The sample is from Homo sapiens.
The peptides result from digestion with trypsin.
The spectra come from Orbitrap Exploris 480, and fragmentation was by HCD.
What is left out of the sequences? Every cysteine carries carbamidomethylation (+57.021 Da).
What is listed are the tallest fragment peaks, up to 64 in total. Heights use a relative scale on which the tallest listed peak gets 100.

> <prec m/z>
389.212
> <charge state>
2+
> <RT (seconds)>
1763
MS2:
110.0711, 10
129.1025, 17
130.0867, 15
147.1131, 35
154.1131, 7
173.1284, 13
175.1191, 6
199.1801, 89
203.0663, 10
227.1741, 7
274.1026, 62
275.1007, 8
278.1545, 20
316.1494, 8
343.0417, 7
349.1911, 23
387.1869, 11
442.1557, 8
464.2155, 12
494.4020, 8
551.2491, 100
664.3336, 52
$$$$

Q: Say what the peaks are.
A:
147.1131: y1 +K
278.1545: y2 +M
349.1911: y3 +A
464.2155: y4 +D
551.2491: y5 +S
664.3336: y6 +I
227.1741: b2 +II
129.1025: y1-H2O
130.0867: y1-NH3
199.1801: a2
203.0663: int SD
274.1026: int SDA
316.1494: int ISD
387.1869: int ISDA

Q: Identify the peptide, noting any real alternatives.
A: IISDAMK
Assignment confidence: 0.99
Next best: none